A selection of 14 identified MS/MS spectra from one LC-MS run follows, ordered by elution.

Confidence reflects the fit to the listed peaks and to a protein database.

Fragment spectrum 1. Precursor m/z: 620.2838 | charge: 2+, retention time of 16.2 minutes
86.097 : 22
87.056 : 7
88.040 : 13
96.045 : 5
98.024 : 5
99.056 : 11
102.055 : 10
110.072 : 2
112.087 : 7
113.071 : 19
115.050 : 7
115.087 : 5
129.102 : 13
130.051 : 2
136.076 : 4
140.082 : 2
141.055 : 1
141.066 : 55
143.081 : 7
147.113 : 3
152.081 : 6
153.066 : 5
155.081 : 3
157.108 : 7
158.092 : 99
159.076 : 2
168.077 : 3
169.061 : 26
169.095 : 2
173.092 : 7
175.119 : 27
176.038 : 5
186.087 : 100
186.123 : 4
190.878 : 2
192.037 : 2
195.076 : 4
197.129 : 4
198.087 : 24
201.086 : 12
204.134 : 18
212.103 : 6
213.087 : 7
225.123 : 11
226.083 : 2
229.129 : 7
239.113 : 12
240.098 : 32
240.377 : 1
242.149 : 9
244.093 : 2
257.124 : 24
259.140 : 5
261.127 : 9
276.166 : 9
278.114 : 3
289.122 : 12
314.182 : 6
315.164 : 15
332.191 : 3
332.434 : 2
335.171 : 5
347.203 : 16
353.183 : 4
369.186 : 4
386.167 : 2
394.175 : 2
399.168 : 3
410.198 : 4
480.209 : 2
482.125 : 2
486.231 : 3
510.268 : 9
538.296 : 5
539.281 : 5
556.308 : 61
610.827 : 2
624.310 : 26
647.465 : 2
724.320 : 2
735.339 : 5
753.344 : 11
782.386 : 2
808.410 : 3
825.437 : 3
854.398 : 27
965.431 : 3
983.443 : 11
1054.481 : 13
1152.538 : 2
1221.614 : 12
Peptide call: NAAETENYATR [very high, 99%]
Theoretical neutral mass: 1238.5527 Da; Precursor mass error: +0.2 ppm; Protein's organism: Priestia megaterium
Annotation: [(87.056, "a1"), (102.055, "imm(E)"), (112.087, "imm(R-NH3)"), (115.087, "int. AA-CO"), (136.076, "imm(Y)"), (143.081, "int. AA"), (155.081, "int. AT-H2O"), (157.108, "y1-H2O"), (158.092, "a2"), (168.077, "b2-H2O"), (169.061, "b2-NH3"), (173.092, "int. AT"), (175.119, "y1"), (186.087, "b2"), (201.086, "int. AE"), (226.083, "int. EN-H2O"), (229.129, "a3"), (239.113, "b3-H2O"), (240.098, "b3-NH3"), (244.093, "int. EN"), (257.124, "b3"), (259.140, "y2-NH3"), (276.166, "y2"), (278.114, "int. NY"), (347.203, "y3"), (386.167, "b4"), (510.268, "y4"), (624.310, "y5"), (735.339, "y6-H2O"), (753.344, "y6"), (854.398, "y7"), (965.431, "y8-H2O"), (983.443, "y8"), (1054.481, "y9")]

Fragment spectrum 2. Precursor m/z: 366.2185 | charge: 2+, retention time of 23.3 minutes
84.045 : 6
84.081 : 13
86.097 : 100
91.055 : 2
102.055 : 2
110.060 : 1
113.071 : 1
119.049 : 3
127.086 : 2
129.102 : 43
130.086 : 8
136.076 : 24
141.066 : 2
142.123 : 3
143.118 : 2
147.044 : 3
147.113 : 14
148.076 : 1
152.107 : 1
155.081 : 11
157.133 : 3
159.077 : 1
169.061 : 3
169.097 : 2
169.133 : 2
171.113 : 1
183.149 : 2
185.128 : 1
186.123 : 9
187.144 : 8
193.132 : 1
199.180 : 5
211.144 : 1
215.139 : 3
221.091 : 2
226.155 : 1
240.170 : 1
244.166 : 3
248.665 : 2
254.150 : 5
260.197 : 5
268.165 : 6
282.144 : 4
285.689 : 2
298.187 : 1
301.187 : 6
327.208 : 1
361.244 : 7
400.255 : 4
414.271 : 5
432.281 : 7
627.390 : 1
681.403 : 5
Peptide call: EGLATLK [very high, 98%]
Theoretical neutral mass: 730.4225 Da; Precursor mass error: -0.1 ppm; Protein's organism: Priestia megaterium
Annotation: [(84.045, "imm(E-H2O)"), (84.081, "imm(K-NH3)"), (86.097, "imm(L/I)"), (102.055, "a1"), (129.102, "y1-H2O"), (130.086, "y1-NH3"), (143.118, "int. GL-CO"), (147.113, "y1"), (157.133, "int. LA-CO"), (159.077, "a2"), (169.061, "b2-H2O"), (171.113, "int. GL"), (185.128, "int. LA"), (187.144, "int. TL-CO"), (215.139, "int. TL"), (260.197, "y2"), (282.144, "b3-H2O"), (361.244, "y3"), (414.271, "y4-H2O"), (432.281, "y4")]

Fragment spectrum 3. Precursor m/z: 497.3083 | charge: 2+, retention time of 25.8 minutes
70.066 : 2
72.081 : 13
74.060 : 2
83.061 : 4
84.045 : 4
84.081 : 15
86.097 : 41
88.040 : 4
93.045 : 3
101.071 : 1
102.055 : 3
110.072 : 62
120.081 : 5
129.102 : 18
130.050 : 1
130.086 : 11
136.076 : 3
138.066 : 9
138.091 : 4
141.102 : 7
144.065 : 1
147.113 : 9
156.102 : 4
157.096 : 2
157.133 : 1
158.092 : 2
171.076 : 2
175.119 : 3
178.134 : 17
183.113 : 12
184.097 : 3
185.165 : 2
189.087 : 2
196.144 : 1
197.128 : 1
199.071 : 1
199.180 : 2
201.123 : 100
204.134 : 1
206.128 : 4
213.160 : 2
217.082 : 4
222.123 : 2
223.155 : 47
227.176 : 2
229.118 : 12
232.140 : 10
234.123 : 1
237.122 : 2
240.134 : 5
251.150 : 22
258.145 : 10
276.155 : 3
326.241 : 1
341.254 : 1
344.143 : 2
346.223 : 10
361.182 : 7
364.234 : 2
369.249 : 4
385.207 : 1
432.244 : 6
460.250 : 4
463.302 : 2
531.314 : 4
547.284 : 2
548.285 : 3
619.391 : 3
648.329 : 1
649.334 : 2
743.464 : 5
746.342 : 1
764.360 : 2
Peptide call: HILVVGVEK [very high, 99%]
Theoretical neutral mass: 992.6019 Da; Precursor mass error: +0.2 ppm; Protein's organism: Priestia megaterium
Annotation: [(72.081, "imm(V)"), (84.045, "imm(E-H2O)"), (84.081, "imm(K-NH3)"), (86.097, "imm(L/I)"), (102.055, "imm(E)"), (110.072, "imm(H)"), (129.102, "y1-H2O"), (130.086, "y1-NH3"), (147.113, "y1"), (157.096, "int. VG"), (185.165, "int. LV-CO"), (199.180, "int. IL-CO"), (213.160, "int. LV"), (223.155, "a2"), (227.176, "int. IL"), (251.150, "b2"), (258.145, "y2-H2O"), (276.155, "y2"), (326.241, "int. ILV"), (346.223, "b3-H2O"), (364.234, "b3"), (369.249, "int. LVVG"), (385.207, "int. VGVE"), (432.244, "y4"), (463.302, "b4"), (531.314, "y5"), (619.391, "b6"), (743.464, "y7")]
Another precursor seems to contribute: DLDTSVEGR [z=2] - y1 175.119, b2 229.118, y2 232.140, b3 344.143, y3 361.182, y4 460.250, y5 547.284, y6 648.329

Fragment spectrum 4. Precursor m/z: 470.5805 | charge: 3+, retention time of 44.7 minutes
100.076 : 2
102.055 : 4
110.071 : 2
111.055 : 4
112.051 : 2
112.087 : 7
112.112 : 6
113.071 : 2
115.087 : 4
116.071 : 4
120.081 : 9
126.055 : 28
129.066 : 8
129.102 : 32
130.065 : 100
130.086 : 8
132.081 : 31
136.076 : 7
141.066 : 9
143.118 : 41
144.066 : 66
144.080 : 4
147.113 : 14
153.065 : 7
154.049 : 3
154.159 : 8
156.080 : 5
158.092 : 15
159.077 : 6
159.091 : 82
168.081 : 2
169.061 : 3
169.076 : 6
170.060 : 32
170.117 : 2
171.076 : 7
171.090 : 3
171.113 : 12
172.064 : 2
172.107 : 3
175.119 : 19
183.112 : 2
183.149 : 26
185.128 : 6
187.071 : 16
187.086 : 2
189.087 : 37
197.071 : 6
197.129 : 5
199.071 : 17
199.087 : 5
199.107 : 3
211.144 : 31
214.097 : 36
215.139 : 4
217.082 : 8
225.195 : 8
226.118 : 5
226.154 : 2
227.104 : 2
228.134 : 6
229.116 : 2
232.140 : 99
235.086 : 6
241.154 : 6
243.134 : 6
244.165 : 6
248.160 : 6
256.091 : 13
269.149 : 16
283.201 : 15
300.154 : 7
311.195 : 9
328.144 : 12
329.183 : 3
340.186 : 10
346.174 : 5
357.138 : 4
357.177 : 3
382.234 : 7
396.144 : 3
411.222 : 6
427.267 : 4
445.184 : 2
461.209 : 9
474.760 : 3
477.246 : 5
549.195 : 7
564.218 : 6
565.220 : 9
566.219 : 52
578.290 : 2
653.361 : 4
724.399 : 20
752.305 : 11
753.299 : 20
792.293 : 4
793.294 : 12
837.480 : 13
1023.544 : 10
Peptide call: DTGLGEIANKYTK [high, 90%]
Theoretical neutral mass: 1408.7198 Da; Precursor mass error: -0.1 ppm; Protein's organism: Priestia megaterium
Annotation: [(102.055, "imm(E)"), (116.071, "y2-NH3²⁺"), (129.102, "y1-H2O"), (130.086, "y1-NH3"), (136.076, "imm(Y)"), (147.113, "y1"), (189.087, "a2"), (199.071, "b2-H2O"), (217.082, "b2"), (248.160, "y2"), (256.091, "b3-H2O"), (411.222, "y3"), (474.760, "y8-H2O²⁺"), (653.361, "y5"), (724.399, "y6"), (837.480, "y7"), (1023.544, "y9")]

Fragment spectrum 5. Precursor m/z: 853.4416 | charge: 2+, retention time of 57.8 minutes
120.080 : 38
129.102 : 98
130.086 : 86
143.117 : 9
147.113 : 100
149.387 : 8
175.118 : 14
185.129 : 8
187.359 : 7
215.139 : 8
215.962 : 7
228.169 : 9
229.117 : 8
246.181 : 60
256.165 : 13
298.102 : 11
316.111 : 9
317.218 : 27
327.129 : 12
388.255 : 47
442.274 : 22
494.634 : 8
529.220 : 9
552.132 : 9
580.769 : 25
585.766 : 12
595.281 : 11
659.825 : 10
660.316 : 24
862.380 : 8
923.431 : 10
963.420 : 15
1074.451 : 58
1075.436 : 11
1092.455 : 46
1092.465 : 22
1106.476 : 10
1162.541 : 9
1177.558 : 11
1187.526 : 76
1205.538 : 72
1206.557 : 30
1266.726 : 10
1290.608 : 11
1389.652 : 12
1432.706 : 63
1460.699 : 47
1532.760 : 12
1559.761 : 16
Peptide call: EGEFERNETLLAAVK [very high, 98%]
Theoretical neutral mass: 1704.8683 Da; Precursor mass error: +0.2 ppm; Protein's organism: Priestia megaterium
Annotation: [(120.080, "imm(F)"), (129.102, "y1-H2O"), (130.086, "y1-NH3"), (147.113, "y1"), (185.129, "int. LA"), (215.139, "int. TL"), (228.169, "y2-H2O"), (246.181, "y2"), (256.165, "int. LAA"), (298.102, "b3-H2O"), (316.111, "b3"), (317.218, "y3"), (388.255, "y4"), (659.825, "b11²⁺"), (862.380, "b7"), (1074.451, "b9-H2O"), (1075.436, "b9-NH3"), (1092.455, "b9"), (1187.526, "b10-H2O"), (1205.538, "b10"), (1389.652, "b12"), (1432.706, "a13"), (1460.699, "b13"), (1559.761, "b14")]

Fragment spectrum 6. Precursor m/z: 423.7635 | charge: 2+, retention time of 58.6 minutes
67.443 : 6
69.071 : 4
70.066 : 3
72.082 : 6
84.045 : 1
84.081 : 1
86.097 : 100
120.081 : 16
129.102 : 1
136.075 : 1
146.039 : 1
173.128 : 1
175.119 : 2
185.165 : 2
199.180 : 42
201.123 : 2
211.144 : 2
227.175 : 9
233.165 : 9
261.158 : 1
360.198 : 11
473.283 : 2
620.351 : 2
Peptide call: ILFIGAGR [very high, 98%]
Theoretical neutral mass: 845.5123 Da; Precursor mass error: +0.1 ppm
Annotation: [(86.097, "imm(L/I)"), (120.081, "imm(F)"), (175.119, "y1"), (199.180, "a2"), (227.175, "b2"), (233.165, "int. LF-CO"), (261.158, "int. LF"), (360.198, "y4"), (473.283, "y5"), (620.351, "y6")]

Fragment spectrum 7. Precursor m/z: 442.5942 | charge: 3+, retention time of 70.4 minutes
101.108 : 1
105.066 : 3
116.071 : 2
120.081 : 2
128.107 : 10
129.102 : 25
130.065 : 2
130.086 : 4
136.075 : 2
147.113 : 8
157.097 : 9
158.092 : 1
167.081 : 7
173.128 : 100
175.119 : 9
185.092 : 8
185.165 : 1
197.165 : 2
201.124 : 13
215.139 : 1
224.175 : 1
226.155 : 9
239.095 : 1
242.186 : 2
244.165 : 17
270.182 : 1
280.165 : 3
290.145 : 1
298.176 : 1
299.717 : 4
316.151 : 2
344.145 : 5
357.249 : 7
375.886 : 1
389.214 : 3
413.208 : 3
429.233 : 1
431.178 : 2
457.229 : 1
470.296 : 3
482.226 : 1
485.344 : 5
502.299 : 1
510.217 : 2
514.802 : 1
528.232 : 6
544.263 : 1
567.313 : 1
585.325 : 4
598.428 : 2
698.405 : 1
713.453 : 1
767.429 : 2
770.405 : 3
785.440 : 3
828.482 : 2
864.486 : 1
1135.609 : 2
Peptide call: SIPSLDDIKLPK [very high, 99%]
Theoretical neutral mass: 1324.7602 Da; Precursor mass error: +0.4 ppm; Protein's organism: Priestia megaterium
Annotation: [(101.108, "imm(K)"), (129.102, "y1-H2O"), (130.086, "y1-NH3"), (147.113, "y1"), (157.097, "int. PS-CO"), (167.081, "int. PS-H2O"), (173.128, "a2"), (185.092, "int. PS"), (201.124, "b2"), (226.155, "y2-H2O"), (242.186, "int. IK"), (244.165, "y2"), (270.182, "a3"), (280.165, "b3-H2O"), (298.176, "b3"), (299.717, "y5²⁺"), (316.151, "int. SLD"), (344.145, "int. LDD"), (357.249, "y3"), (375.886, "y10³⁺"), (431.178, "int. SLDD"), (457.229, "int. LDDI"), (470.296, "int. DIKL"), (485.344, "y4"), (514.802, "y9²⁺"), (528.232, "int. PSLDD"), (598.428, "y5"), (713.453, "y6"), (828.482, "y7")]

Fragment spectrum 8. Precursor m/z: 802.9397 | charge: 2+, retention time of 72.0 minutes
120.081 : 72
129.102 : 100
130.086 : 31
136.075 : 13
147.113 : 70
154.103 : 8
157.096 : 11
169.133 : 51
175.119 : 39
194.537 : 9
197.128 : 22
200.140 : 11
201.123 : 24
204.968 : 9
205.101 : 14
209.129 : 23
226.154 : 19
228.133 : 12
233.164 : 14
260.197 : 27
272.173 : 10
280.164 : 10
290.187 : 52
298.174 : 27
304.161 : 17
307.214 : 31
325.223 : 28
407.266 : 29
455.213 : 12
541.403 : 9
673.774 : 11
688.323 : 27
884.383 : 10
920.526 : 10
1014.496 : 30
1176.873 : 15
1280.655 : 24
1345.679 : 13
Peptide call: KPVTMEDVNLAFIK [high, 90%]
Theoretical neutral mass: 1603.8644 Da; Precursor mass error: +0.3 ppm; Protein's organism: Priestia megaterium
Annotation: [(120.081, "imm(F)"), (129.102, "y1-H2O"), (130.086, "y1-NH3"), (147.113, "y1"), (169.133, "int. PV-CO"), (197.128, "int. PV"), (200.140, "int. NL-CO"), (201.123, "int. VT"), (209.129, "b2-NH3"), (226.154, "b2"), (228.133, "int. NL"), (260.197, "y2"), (280.164, "int. PVT-H2O"), (298.174, "int. PVT"), (307.214, "b3-H2O"), (325.223, "b3"), (407.266, "y3"), (1014.496, "b9"), (1280.655, "y11"), (1345.679, "b12")]

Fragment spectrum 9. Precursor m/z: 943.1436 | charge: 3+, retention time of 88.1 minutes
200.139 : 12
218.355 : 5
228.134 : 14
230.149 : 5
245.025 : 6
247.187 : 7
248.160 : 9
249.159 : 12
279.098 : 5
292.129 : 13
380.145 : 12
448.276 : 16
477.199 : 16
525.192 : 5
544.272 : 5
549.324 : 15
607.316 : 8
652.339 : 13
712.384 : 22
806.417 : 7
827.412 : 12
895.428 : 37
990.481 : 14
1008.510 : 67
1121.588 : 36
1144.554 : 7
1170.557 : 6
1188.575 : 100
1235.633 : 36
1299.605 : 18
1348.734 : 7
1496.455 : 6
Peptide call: TTIQAHGGELINLYQPTYDYTSLTK [very high, 99%]
Theoretical neutral mass: 2826.4076 Da; Precursor mass error: +0.5 ppm; Protein's organism: Priestia megaterium
Annotation: [(200.139, "int. IN-CO"), (228.134, "int. IN"), (230.149, "y2-H2O"), (248.160, "y2"), (279.098, "int. YD"), (292.129, "int. YQ"), (380.145, "int. TYD"), (448.276, "y4"), (477.199, "int. PTYD"), (549.324, "y5"), (652.339, "b6"), (712.384, "y6"), (827.412, "y7"), (895.428, "b9"), (990.481, "y8"), (1008.510, "b10"), (1121.588, "b11"), (1170.557, "y10-H2O"), (1188.575, "y10"), (1235.633, "b12"), (1299.605, "y11-NH3"), (1348.734, "b13")]

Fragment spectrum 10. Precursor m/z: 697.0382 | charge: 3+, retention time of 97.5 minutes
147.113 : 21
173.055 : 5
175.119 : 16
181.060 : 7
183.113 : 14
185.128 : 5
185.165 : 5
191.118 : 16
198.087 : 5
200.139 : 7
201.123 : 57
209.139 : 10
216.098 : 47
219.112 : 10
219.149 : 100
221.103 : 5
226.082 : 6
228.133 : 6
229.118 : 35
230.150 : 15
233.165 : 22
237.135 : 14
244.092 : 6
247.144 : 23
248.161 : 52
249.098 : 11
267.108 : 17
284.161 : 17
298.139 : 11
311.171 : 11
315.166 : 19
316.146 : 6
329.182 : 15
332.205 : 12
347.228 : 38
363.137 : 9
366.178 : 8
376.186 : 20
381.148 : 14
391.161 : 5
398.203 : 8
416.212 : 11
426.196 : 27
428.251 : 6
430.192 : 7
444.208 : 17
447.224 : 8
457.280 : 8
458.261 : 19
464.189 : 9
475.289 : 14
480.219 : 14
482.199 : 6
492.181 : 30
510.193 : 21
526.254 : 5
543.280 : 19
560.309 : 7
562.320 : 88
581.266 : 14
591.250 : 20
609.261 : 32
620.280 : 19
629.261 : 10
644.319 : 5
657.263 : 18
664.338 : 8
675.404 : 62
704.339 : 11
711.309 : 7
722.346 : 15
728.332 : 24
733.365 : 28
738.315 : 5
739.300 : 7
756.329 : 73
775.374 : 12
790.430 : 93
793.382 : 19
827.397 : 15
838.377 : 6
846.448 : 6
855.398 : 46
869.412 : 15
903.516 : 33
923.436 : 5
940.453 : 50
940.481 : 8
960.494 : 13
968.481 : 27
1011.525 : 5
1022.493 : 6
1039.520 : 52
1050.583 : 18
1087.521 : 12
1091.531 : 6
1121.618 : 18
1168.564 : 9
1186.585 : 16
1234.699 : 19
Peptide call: VFENEHVLAFLDISQVTK [very high, 99%]
Theoretical neutral mass: 2088.0892 Da; Precursor mass error: +1.7 ppm; Protein's organism: Priestia megaterium
Annotation: [(147.113, "y1"), (183.113, "int. IS-H2O"), (185.128, "int. LA"), (191.118, "int. AF-CO"), (198.087, "int. SQ-H2O"), (200.139, "int. QV-CO"), (201.123, "int. IS"), (209.139, "int. HV-CO"), (216.098, "int. SQ"), (219.112, "int. AF"), (219.149, "a2"), (226.082, "int. EN-H2O"), (228.133, "int. QV"), (229.118, "int. LD"), (230.150, "y2-H2O"), (237.135, "int. HV"), (244.092, "int. EN"), (247.144, "b2"), (248.161, "y2"), (249.098, "int. EH-H2O"), (267.108, "int. EH"), (311.171, "int. ISQ-H2O"), (315.166, "int. SQV"), (329.182, "int. ISQ"), (347.228, "y3"), (366.178, "int. EHV"), (376.186, "b3"), (381.148, "int. NEH"), (391.161, "int. FEN"), (416.212, "int. SQVT"), (428.251, "int. ISQV"), (444.208, "int. DISQ"), (447.224, "int. AFLD"), (457.280, "y4-H2O"), (458.261, "y4-NH3"), (475.289, "y4"), (480.219, "int. NEHV"), (510.193, "int. ENEH"), (562.320, "y5"), (675.404, "y6"), (728.332, "a6"), (738.315, "b6-H2O"), (739.300, "b6-NH3"), (756.329, "b6"), (790.430, "y7"), (838.377, "b7-NH3"), (855.398, "b7"), (903.516, "y8"), (968.481, "b8"), (1011.525, "a9"), (1022.493, "b9-NH3"), (1039.520, "b9"), (1050.583, "y9"), (1121.618, "y10"), (1186.585, "b10"), (1234.699, "y11")]

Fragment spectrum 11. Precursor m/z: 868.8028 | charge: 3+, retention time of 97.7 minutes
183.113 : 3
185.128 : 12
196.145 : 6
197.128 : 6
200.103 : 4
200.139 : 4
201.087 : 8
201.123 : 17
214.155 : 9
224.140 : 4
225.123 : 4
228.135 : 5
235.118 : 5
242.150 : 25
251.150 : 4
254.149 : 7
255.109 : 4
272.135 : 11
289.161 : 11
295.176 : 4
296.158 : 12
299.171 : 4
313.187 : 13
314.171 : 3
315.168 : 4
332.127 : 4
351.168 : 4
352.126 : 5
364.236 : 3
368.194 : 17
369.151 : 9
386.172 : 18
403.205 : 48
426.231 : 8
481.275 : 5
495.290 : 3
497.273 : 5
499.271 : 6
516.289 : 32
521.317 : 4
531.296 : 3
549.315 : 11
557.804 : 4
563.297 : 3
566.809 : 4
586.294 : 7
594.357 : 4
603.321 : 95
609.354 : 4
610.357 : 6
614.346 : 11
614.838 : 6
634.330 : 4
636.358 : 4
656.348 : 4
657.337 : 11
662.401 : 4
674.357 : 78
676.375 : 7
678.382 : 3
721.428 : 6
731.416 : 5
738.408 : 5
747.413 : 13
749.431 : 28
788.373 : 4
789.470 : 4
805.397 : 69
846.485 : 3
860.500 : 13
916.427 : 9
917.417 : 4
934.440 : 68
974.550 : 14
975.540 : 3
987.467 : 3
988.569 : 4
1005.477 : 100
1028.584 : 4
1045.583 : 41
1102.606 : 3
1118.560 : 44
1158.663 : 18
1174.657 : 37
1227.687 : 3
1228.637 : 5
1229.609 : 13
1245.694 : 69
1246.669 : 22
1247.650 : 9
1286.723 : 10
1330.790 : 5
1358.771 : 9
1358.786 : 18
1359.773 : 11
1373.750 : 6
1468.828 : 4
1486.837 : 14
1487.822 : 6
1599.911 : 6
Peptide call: SLGGAILHPSLQAIQIAEMASINNR [very high, 99%]
Theoretical neutral mass: 2603.3854 Da; Precursor mass error: +0.5 ppm; Protein's organism: Priestia megaterium
Annotation: [(183.113, "b2-H2O"), (185.128, "int. AI"), (200.103, "int. QA"), (200.139, "int. IN-CO"), (201.087, "int. AE"), (201.123, "b2"), (214.155, "int. LQ-CO"), (228.135, "int. IN"), (235.118, "int. HP"), (242.150, "int. LQ"), (251.150, "int. LH"), (272.135, "y2-NH3"), (289.161, "y2"), (296.158, "int. IAE-H2O"), (299.171, "int. LGGA"), (313.187, "int. LQA"), (314.171, "int. IAE"), (315.168, "b4"), (332.127, "int. AEM"), (364.236, "int. ILH"), (368.194, "b5-H2O"), (403.205, "y3"), (426.231, "int. PSLQ"), (481.275, "b6-H2O"), (497.273, "int. PSLQA"), (516.289, "y4"), (586.294, "y5-NH3"), (594.357, "b7-H2O"), (603.321, "y5"), (610.357, "int. PSLQAI"), (614.346, "b13-H2O²⁺"), (614.838, "b13-NH3²⁺"), (656.348, "y6-H2O"), (657.337, "y6-NH3"), (674.357, "y6"), (731.416, "b8-H2O"), (749.431, "b8"), (788.373, "y7-NH3"), (805.397, "y7"), (846.485, "b9"), (916.427, "y8-H2O"), (917.417, "y8-NH3"), (934.440, "y8"), (987.467, "y9-H2O"), (1005.477, "y9"), (1028.584, "b11-H2O"), (1118.560, "y10"), (1174.657, "b12"), (1227.687, "b13-H2O"), (1245.694, "b13"), (1330.790, "a14"), (1358.786, "b14"), (1468.828, "b15-H2O"), (1486.837, "b15"), (1599.911, "b16")]

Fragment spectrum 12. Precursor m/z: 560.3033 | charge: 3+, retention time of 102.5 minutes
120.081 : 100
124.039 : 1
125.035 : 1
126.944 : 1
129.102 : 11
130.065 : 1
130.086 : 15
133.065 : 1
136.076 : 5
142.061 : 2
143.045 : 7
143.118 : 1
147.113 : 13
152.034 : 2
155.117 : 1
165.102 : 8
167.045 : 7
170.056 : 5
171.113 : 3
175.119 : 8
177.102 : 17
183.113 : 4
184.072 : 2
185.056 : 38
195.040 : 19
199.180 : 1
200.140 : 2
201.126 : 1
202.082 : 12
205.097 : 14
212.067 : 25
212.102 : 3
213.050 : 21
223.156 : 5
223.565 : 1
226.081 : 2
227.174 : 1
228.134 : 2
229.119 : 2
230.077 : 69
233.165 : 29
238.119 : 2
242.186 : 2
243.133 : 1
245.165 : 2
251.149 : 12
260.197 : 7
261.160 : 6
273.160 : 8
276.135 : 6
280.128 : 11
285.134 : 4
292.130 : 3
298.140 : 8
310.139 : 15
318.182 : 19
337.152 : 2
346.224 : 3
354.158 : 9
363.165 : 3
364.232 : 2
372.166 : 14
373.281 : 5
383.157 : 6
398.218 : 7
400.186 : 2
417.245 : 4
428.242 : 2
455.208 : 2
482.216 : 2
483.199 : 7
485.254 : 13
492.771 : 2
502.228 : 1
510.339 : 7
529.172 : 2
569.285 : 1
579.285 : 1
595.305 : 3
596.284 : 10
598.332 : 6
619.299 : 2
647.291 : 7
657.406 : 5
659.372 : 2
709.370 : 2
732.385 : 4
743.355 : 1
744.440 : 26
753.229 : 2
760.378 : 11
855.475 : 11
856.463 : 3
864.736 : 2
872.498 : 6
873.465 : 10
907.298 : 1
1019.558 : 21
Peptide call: DNIGFIFQSFHLLK [very high, 99%]
Theoretical neutral mass: 1677.8879 Da; Precursor mass error: +0.1 ppm; Protein's organism: Priestia megaterium
Annotation: [(120.081, "imm(F)"), (129.102, "y1-H2O"), (130.086, "y1-NH3"), (143.118, "int. IG-CO"), (147.113, "y1"), (171.113, "int. IG"), (177.102, "int. GF-CO"), (199.180, "int. LL-CO"), (200.140, "int. NI-CO"), (202.082, "a2"), (205.097, "int. GF"), (212.067, "b2-H2O"), (213.050, "b2-NH3"), (223.156, "int. HL-CO"), (227.174, "int. LL"), (228.134, "int. NI"), (230.077, "b2"), (233.165, "int. FI-CO"), (242.186, "y2-H2O"), (251.149, "int. HL"), (260.197, "y2"), (261.160, "int. FI"), (276.135, "int. FQ"), (285.134, "int. FH"), (318.182, "int. IGF"), (354.158, "int. SFH-H2O"), (363.165, "int. FQS"), (364.232, "int. HLL"), (372.166, "int. SFH"), (373.281, "y3"), (383.157, "b4-NH3"), (398.218, "int. FHL"), (400.186, "b4"), (428.242, "y7-NH3²⁺"), (485.254, "int. SFHL"), (510.339, "y4"), (657.406, "y5"), (744.440, "y6"), (855.475, "y7-NH3"), (872.498, "y7"), (1019.558, "y8")]

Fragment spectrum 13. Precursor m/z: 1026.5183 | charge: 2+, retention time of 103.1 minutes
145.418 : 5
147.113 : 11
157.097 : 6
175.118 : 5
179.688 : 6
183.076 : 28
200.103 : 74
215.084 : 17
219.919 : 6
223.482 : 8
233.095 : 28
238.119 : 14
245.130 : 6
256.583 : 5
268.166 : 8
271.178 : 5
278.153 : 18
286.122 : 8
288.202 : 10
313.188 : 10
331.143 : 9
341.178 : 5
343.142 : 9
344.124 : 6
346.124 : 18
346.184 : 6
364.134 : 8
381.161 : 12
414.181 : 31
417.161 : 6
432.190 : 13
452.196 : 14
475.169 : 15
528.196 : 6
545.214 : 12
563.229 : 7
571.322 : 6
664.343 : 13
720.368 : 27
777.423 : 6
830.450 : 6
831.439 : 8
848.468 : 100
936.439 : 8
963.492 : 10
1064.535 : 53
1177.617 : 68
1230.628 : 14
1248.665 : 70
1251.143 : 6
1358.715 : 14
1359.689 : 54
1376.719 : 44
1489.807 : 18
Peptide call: AQMTMIQAITDALRTEMK [very high, 99%]
Theoretical neutral mass: 2051.0214 Da; Precursor mass error: +0.3 ppm; Protein's organism: Priestia megaterium
Annotation: [(147.113, "y1"), (183.076, "b2-NH3"), (200.103, "b2"), (215.084, "int. MT-H2O"), (233.095, "int. MT"), (245.130, "int. MI"), (278.153, "y2"), (313.188, "int. IQA"), (331.143, "b3"), (346.124, "int. MTM-H2O"), (364.134, "int. MTM"), (414.181, "b4-H2O"), (432.190, "b4"), (545.214, "b5-H2O"), (563.229, "b5"), (664.343, "y5"), (777.423, "y6"), (830.450, "y7-H2O"), (831.439, "y7-NH3"), (848.468, "y7"), (963.492, "y8"), (1064.535, "y9"), (1177.617, "y10"), (1248.665, "y11"), (1358.715, "y12-H2O"), (1359.689, "y12-NH3"), (1376.719, "y12"), (1489.807, "y13")]

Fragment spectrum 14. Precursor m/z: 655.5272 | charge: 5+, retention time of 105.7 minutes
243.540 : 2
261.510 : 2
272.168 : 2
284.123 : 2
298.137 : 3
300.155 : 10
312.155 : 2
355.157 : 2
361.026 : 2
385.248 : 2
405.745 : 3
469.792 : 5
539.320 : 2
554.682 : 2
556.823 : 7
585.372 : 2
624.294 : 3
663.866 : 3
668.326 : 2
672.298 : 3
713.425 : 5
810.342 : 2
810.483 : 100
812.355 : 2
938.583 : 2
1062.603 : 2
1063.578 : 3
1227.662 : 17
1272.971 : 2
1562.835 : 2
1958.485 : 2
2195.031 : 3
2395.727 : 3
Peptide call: AEVITDSMFAACAHAVAQMVDSSKPGASLLPR [high, 90%]
Theoretical neutral mass: 3272.5992 Da; Precursor mass error: +0.1 ppm; Protein's organism: Priestia megaterium
Annotation: [(272.168, "y2"), (300.155, "b3"), (405.745, "y8²⁺"), (469.792, "y9²⁺"), (539.320, "int. PGASLL"), (556.823, "y11²⁺"), (585.372, "y5"), (663.866, "y13²⁺"), (713.425, "y7"), (810.483, "y8"), (938.583, "y9"), (1227.662, "y12")]

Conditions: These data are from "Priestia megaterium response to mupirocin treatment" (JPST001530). The sample derives from Priestia megaterium NBRC 15308 = ATCC 14581. The study examines the expression of two isoleucyl-tRNA synthetase genes (ileS1, constitutive; ileS2, stress-induced and conferring mupirocin resistance) in Priestia megaterium. Cells were grown under control conditions and with mupirocin, and their proteomes were analysed. The proteins were cleaved with trypsin. MS/MS acquired on Q Exactive.